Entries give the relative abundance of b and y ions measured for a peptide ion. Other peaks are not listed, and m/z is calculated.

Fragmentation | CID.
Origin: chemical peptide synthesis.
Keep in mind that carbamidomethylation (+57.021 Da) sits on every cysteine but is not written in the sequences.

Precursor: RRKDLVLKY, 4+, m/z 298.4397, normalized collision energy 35
147.77	1	b3+++
157.11	1	b2++
182.08	5	y1
186.12	14	b4+++
212.13	9	y3++
221.16	3	b3++
223.81	5	b5+++
256.83	79	b6+++
261.67	8	y4++
278.67	38	b4++
293.52	1	y7+++
294.53	1	b7+++
310.18	15	y2
313.21	1	b2
318.21	2	y5++
335.21	20	b5++
337.23	8	b8+++
345.55	1	y8+++
375.72	2	y6++
384.75	25	b6++
423.26	100	y3
441.29	14	b7++
441.30	14	b3
505.34	1	b8++
522.33	3	y4
556.33	1	b4
635.41	1	y5

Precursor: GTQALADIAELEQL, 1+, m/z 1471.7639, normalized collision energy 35
471.26	1	b5
502.29	1	y4
542.29	3	b6
631.33	1	y5
657.32	4	b7
702.37	2	y6
770.40	25	b8
815.45	5	y7
841.44	18	b9
930.48	4	y8
970.48	48	b10
1001.51	3	y9
1083.57	76	b11
1114.60	3	y10
1185.64	3	y11
1212.61	100	b12
1313.69	3	y12
1340.67	89	b13
1414.74	1	y13

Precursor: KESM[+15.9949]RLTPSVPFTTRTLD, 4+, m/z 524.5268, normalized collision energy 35
173.09	1	b3++
247.13	1	y2
254.47	1	b6+++
258.14	1	b2
288.15	1	b7+++
303.17	1	y5++
320.50	1	b8+++
345.18	1	b3
348.18	1	y3
349.51	1	b9+++
353.69	5	y6++
381.20	1	b6++
382.54	1	b10+++
414.89	14	b11+++
427.22	1	y7++
431.73	1	b7++
463.91	4	b12+++
475.75	37	y8++
480.25	7	b8++
492.21	4	b4
497.59	5	b13+++
504.28	10	y4
525.28	1	y9++
531.28	1	b14+++
535.30	1	y14+++
573.30	100	b10++
583.31	5	b15+++
584.31	2	y15+++
605.33	6	y5
613.32	1	y16+++
616.99	6	b16+++
617.33	6	y11++
621.83	5	b11++
654.69	36	b17+++
667.85	1	y12++
695.36	11	b12++
706.37	10	y6
724.39	1	y13++
745.89	1	b13++
761.40	1	b6
796.41	1	b14++
802.44	1	y14++
853.44	1	y7
862.45	1	b7
874.46	1	b15++
919.48	1	y16++
950.49	1	y8
959.50	1	b8
981.53	1	b17++
984.00	1	y17++
1046.53	1	b9
1049.56	1	y9
1145.60	1	b10

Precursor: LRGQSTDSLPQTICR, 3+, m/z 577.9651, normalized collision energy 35
168.08	1	y2++
175.12	1	y1
228.14	1	b4++
270.19	1	b2
271.66	1	b5++
275.14	1	y4++
322.18	1	b6++
327.21	1	b3
335.15	5	y2
339.17	1	y5++
379.69	3	b7++
387.70	100	y6++
423.21	4	b8++
444.24	4	y7++
448.23	6	y3
455.27	2	b4
479.75	35	b9++
487.76	1	y8++
528.28	3	b10++
542.30	1	b5
545.27	1	y9++
549.28	10	y4
592.31	3	b11++
595.80	1	y10++
639.31	1	y11++
642.83	3	b12++
643.35	3	b6
677.34	4	y5
699.37	5	b13++
703.34	5	y12++
731.85	1	y13++
758.38	3	b7
774.39	91	y6
779.39	5	b14++
845.41	7	b8
887.48	1	y7
958.50	39	b9
974.51	1	y8
1055.55	1	b10
1089.54	1	y9
1183.61	1	b11
1190.58	1	y10
1284.65	1	b12